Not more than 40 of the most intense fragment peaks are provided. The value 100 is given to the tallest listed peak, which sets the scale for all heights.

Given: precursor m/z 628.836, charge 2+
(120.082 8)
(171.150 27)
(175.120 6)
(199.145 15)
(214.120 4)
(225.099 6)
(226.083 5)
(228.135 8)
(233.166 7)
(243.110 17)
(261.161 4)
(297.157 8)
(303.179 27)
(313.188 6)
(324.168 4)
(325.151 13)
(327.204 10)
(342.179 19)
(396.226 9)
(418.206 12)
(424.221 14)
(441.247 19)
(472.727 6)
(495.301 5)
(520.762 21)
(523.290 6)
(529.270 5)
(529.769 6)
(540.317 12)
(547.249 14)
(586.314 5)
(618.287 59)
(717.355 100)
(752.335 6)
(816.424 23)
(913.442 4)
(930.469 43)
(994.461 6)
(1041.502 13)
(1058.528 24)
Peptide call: VVQNVVAEDAGR 0.99
Mods: none | Formula: C52H89N17O19 | Intensity explained: 84% | Cleavages seen: 9 of 11 | Protein match: Leucine-rich repeats and immunoglobulin-like domains protein 1 (LRIG1, Q96JA1) | Residues: 749-760 | Taxon: Homo sapiens | Neutral mass: 1255.657 Da
Matched peaks: a2 at 171.150, y1 at 175.120, b2 at 199.145, int(NV) at 214.120, int(VQ) at 228.135, int(QN) at 243.110, y3 at 303.179, int(NVV) at 313.188, b3 at 327.204, int(VQN) at 342.179, y4 at 418.206, b4-NH3 at 424.221, b4 at 441.247, y10-H2O^2 at 520.762, b5-NH3 at 523.290, y10^2 at 529.769, b5 at 540.317, y5 at 547.249, y6 at 618.287, y7 at 717.355, y8 at 816.424, y9-NH3 at 913.442, y9 at 930.469, y10-NH3 at 1041.502, y10 at 1058.528

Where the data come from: Organism: Homo sapiens. Precursors were fragmented using HCD.